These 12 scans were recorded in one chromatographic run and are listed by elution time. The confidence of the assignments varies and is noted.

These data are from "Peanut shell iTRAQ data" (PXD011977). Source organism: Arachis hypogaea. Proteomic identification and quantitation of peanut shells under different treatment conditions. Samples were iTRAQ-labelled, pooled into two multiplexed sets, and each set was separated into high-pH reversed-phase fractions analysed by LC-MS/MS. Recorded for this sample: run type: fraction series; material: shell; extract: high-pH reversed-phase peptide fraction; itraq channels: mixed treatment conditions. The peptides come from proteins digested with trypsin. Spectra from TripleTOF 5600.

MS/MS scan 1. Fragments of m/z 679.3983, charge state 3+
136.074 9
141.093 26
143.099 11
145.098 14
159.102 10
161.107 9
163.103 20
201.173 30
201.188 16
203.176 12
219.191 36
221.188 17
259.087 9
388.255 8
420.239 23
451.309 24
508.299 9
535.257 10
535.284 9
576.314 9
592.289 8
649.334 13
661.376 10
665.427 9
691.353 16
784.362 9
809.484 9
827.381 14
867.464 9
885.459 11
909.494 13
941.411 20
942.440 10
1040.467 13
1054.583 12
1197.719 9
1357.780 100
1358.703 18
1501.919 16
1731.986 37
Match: (itraq8)-N(deam)DGGYEVIK(itraq8)K(itraq8) (prob. 65%)
Peaks accounted for: 136.074 Y immonium, 420.239 b1, 535.257 b2, 592.289 b3, 941.411 b6, 1040.467 b7, 1501.919 y8

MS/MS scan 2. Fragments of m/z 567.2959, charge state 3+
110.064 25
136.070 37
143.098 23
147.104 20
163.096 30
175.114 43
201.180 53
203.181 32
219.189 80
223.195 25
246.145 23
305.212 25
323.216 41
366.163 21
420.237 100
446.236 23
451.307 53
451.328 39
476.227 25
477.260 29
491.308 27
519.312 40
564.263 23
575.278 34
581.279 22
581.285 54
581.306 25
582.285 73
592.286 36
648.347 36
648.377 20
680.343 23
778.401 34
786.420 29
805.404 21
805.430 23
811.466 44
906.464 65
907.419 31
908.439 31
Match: (itraq8)-QTEN(deam)EIVQMFR (prob. 60%)
Peaks accounted for: 305.212 whole tag, 564.263 y4-NH3, 581.285 y4, 680.343 y5, 778.401 b4, 907.419 b5

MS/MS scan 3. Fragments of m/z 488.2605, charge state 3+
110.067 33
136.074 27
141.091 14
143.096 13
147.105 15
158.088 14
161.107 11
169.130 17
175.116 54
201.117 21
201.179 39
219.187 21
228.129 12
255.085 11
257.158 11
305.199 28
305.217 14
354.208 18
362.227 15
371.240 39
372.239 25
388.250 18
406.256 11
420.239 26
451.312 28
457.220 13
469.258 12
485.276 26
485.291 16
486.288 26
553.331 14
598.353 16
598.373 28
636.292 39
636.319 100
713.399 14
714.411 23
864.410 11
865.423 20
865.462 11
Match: (itraq8)-DTDLDINPVR with an M+1 precursor (prob. 80%)
Peaks accounted for: 175.116 y1, 257.158 y2-NH3, 354.208 y3-NH3, 371.240 y3, 420.239 b1, 485.276 y4, 598.373 y5, 636.319 b3, 713.399 y6, 864.410 b5

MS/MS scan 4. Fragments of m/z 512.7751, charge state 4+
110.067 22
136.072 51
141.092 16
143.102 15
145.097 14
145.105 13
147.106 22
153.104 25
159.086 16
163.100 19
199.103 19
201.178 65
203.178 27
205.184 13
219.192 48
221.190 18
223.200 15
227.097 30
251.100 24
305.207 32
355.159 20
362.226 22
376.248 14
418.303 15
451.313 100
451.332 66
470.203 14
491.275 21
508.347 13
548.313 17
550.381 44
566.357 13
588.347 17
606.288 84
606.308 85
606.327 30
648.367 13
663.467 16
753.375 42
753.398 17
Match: (itraq8)-GEDFPEQN(deam)YIVK(itraq8) (prob. 65%); else (itraq8)-GEDFPEQNYIVK(itraq8) with an M+1 precursor (prob. 20%); else (itraq8)-GEDFPEQ(deam)NYIVK(itraq8) (prob. 10%)
Peaks accounted for for the leading candidate: 355.159 internal PEQ, 451.313 y1, 491.275 b2, 550.381 y2, 606.308 b3, 648.367 y8++, 663.467 y3, 753.375 b4

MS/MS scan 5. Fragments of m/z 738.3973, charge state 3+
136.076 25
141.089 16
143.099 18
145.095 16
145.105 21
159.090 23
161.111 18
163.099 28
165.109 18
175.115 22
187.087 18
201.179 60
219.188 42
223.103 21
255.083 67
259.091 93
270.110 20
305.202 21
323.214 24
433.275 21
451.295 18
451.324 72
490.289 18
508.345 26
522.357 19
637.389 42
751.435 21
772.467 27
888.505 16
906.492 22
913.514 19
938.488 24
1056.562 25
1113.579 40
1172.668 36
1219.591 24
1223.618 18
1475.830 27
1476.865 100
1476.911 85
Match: (itraq8)-QGLESSVQDLTNN(deam)AK(itraq8) (prob. 90%)
Mods: an iTRAQ 8-plex tag on the N-terminus, deamidation on N13 and an iTRAQ 8-plex tag on K15
Monoisotopic mass: 2212.1797 Da
Intensity explained: 17%
Bond coverage: 7 of 14
Residues whose order the peaks leave open: L3-S6, V7-T11
Peaks accounted for: 433.275 b1, 451.324 y1, 490.289 b2, 522.357 y2, 637.389 y3, 751.435 y4, 906.492 b6

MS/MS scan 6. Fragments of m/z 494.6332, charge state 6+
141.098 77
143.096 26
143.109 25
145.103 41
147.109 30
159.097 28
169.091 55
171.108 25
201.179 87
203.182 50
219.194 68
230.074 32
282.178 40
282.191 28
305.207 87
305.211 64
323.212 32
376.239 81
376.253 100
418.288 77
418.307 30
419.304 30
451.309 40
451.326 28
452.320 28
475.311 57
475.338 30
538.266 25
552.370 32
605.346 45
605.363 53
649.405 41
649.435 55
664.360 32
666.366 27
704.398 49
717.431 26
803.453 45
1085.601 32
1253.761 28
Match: (itraq8)-AVNN(deam)VNTIIAPALIGK(itraq8)DPTK(itraq8) (prob. 25%); else (itraq8)-AVN(deam)NVNTIIAPALIGK(itraq8)DPTK(itraq8) (prob. 20%)
Peaks accounted for for the leading candidate: 376.253 b1, 451.326 y1, 475.311 b2, 552.370 y2, 649.435 y3, 704.398 b4, 803.453 b5, 1253.761 y6

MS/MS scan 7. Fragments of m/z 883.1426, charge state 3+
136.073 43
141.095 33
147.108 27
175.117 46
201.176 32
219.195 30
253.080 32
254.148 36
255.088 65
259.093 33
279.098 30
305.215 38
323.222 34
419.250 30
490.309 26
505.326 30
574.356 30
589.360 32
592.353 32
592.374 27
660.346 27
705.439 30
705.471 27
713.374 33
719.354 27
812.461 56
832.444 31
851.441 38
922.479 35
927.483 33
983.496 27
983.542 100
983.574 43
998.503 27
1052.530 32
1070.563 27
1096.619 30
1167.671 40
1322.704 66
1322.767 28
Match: (itraq8)-SLSLYDIAGTPGVAADVSHVNTR (prob. 99%)
Mods: an iTRAQ 8-plex tag on the N-terminus
Monoisotopic mass: 2646.3920 Da
Intensity explained: 42%
Bond coverage: 11 of 22
Residues whose order the peaks leave open: S1-L2, Y5-D6, G9-T10, P11-A14, D16-V17, S18-T22
Peaks accounted for: 175.117 y1, 254.148 internal PGV, 305.215 whole tag, 505.326 b2, 574.356 b3-H2O, 592.353 b3, 705.439 b4, 713.374 y6, 927.483 y8, 983.542 b6, 998.503 y9, 1052.530 y10-NH3, 1096.619 b7, 1167.671 b8, 1322.704 y13

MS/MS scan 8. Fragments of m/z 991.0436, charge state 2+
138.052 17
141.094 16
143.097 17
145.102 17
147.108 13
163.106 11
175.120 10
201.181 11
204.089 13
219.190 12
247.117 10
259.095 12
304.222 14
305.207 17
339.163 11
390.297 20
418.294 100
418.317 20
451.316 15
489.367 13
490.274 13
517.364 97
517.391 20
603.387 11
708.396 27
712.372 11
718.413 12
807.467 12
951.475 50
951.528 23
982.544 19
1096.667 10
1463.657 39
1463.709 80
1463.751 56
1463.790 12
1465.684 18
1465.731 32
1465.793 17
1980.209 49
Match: (itraq8)-LVPNSVDNESFWLR with an M+1 precursor (prob. 60%)
Peaks accounted for: 175.120 y1, 390.297 a1, 418.294 b1, 489.367 a2, 517.364 b2, 708.396 y5, 951.475 y7, 1463.709 y12

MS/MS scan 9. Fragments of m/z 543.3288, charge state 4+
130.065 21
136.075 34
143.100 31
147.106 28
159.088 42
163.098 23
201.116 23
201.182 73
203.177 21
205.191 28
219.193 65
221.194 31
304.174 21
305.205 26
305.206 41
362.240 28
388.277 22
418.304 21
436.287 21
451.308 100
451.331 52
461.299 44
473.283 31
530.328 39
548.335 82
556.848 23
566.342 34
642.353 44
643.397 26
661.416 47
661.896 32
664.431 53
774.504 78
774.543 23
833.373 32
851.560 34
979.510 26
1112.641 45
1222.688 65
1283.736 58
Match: (itraq8)-GVSLLLPTDVVIADK(itraq8) + a sodium ion in place of a proton (+21.982 Da) (site open) (prob. 90%)
Peaks accounted for: 362.240 b1, 461.299 b2, 530.328 b3-H2O, 548.335 b3, 566.342 y2, 642.353 y9++, 643.397 b4-H2O, 661.416 b4, 774.504 b5, 1222.688 b9, 1283.736 y9

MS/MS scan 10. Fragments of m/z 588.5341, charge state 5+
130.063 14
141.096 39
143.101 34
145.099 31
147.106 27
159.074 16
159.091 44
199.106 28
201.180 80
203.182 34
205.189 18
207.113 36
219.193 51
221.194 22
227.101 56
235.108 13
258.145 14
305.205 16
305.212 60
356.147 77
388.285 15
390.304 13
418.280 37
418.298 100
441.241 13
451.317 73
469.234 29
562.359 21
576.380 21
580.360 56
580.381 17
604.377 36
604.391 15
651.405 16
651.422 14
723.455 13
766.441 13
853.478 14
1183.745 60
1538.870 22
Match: (itraq8)-LWFK(itraq8)PEELVSFTSNAEK(itraq8) with an M+1 precursor (prob. 50%); else (itraq8)-LWFK(itraq8)PEELVSFTSN(deam)AEK(itraq8) (prob. 35%)
Peaks accounted for for the leading candidate: 159.091 W immonium, 305.212 whole tag, 356.147 internal PEE, 390.304 a1, 418.298 b1, 451.317 y1, 562.359 y2-H2O, 576.380 a2, 580.360 y2, 604.377 b2, 651.405 y3, 723.455 a3, 1183.745 b4, 1538.870 b7

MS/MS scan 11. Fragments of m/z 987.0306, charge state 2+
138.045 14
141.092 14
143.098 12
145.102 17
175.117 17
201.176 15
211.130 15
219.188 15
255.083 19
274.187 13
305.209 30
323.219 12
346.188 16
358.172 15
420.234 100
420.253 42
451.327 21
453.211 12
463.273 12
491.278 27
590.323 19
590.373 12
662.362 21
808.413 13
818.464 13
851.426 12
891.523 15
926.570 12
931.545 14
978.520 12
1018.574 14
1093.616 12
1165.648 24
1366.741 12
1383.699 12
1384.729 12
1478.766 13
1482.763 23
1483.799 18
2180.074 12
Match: (itraq8)-N(deam)AVSMFQVESSILSR (prob. 60%)
Peaks accounted for: 175.117 y1, 420.234 b1, 463.273 a2, 491.278 b2, 808.413 b5, 978.520 precursor-NH3++, 1383.699 y12, 1482.763 y13

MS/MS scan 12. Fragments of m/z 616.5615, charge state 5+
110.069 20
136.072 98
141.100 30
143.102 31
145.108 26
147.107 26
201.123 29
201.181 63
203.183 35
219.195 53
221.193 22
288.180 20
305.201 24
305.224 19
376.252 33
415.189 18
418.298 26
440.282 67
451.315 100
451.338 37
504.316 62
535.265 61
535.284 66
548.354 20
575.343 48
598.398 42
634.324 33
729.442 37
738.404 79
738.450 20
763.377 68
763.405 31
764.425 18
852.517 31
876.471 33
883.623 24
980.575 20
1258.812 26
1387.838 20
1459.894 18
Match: (itraq8)-AQAYIQLADLDLAEFDIK(itraq8)K(itraq8) with an M+1 precursor (prob. 80%); else (itraq8)-AQAYIQ(deam)LADLDLAEFDIK(itraq8)K(itraq8) (prob. 5%)
Peaks accounted for for the leading candidate: 376.252 b1, 451.315 y1, 504.316 b2, 575.343 b3, 738.404 b4, 883.623 y2, 1258.812 y5, 1387.838 y6